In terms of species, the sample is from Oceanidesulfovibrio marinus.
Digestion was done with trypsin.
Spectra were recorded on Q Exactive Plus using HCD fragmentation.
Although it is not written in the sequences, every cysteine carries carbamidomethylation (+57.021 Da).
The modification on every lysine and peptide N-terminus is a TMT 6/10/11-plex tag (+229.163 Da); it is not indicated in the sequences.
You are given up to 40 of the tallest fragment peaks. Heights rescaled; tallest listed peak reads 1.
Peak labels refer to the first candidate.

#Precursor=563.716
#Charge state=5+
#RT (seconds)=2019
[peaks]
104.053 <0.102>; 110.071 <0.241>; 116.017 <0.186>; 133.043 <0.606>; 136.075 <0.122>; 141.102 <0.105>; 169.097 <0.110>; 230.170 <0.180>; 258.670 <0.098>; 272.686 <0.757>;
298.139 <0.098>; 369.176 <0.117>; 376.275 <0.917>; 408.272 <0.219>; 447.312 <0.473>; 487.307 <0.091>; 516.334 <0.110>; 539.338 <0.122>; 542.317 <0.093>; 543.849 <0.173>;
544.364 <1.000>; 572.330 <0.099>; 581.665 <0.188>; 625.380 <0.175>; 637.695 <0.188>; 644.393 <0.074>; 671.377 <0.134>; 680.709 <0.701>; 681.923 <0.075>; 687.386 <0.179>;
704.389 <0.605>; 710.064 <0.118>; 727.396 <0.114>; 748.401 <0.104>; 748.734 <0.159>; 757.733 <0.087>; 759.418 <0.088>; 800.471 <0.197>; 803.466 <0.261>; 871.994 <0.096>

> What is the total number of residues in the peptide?
19 residues.

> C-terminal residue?
Lysine (K).

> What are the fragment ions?
376.275 -> y1 +K, 447.312 -> y2 +A, 544.364 -> y3 +P, 272.686 -> y3++, 704.389 -> y4 +C, 408.272 -> b3++ +KLD, 487.307 -> b5++ +AS, 543.849 -> b6++ +I, 625.380 -> b7++ +Y, 681.923 -> b8++ +L, 803.466 -> b10++ +QD, 871.994 -> b11++ +H, 581.665 -> b11+++, 637.695 -> b13+++ +PA, 680.709 -> b14+++ +E, 757.733 -> b16+++ +AC, 141.102 -> internal-PA-CO, 169.097 -> internal-PA, 298.139 -> internal-PAE, 369.176 -> internal-PAEA, 110.071 -> imm(H), 133.043 -> imm(C(cam)), 136.075 -> imm(Y), 230.170 -> intact tag

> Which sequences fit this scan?
KLDASIYLQDHPAEACPAK [0.99]

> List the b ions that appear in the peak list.
b3, b5, b6, b7, b8, b10, b11, b13, b14 and b16.

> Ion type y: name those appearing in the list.
y1, y2, y3 and y4.

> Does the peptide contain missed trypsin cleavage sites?
1 in total, after K1.